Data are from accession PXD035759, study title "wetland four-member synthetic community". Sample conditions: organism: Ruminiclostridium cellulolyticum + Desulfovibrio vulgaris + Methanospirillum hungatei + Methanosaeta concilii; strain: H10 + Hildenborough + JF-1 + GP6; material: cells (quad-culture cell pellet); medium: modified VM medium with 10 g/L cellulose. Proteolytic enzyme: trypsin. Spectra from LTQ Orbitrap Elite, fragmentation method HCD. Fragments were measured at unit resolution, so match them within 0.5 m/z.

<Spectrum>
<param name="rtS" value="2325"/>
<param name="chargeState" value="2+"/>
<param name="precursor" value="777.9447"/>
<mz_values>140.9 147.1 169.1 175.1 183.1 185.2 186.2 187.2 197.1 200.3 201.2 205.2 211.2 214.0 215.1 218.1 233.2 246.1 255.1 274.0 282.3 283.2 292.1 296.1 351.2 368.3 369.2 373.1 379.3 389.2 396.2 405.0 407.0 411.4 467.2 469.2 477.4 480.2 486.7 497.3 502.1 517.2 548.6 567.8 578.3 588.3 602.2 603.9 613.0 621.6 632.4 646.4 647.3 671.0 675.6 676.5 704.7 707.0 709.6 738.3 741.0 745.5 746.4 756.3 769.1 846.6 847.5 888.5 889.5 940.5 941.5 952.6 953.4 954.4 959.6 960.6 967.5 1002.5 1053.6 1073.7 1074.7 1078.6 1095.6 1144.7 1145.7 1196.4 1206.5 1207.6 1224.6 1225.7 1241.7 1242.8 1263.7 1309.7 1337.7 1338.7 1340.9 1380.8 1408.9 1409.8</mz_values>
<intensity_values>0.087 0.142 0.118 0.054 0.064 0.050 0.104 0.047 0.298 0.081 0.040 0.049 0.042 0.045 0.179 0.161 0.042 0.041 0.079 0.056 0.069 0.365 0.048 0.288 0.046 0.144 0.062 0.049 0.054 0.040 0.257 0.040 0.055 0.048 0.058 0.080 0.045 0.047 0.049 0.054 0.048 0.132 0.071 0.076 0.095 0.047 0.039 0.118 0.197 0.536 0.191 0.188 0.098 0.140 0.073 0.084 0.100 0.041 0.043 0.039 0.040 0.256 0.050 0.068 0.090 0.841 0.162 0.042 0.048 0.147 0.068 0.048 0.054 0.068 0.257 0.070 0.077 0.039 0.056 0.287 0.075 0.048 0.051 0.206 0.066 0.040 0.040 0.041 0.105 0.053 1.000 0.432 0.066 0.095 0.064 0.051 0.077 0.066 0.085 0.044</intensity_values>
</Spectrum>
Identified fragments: 175.1 [y1]; 517.2 [y5]; 646.4 [y6]; 745.5 [y7]; 846.6 [y8]; 959.6 [y9]; 1073.7 [y10]; 1144.7 [y11]; 1241.7 [y12]; 621.6 [y12^2]; 1340.9 [y13]; 671.0 [y13^2]; 215.1 [b2]; 411.4 [b4]; 709.6 [b7]; 1380.8 [b14]; 197.1 [b2-H2O]; 296.1 [b3-H2O]; 578.3 [b6-H2O]; 1263.7 [b13-H2O]; 769.1 [prec-H2O^2]; 647.3 [y6 isotope]; 746.4 [y7 isotope]; 847.5 [y8 isotope]; 960.6 [y9 isotope]; 1074.7 [y10 isotope]; 1145.7 [y11 isotope]; 1242.8 [y12 isotope]
Best hit: LTVPANITVEATAVR
Assignment confidence: 99%
Mods: none
Molecular formula: C68H119N19O22
Matched intensity: 53%
Bond coverage: 10 of 14
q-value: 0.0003
From protein: Type 3a cellulose-binding domain protein (Ccel_1491, B8I218)
Species: Ruminiclostridium cellulolyticum
Observed mass: 1553.875 Da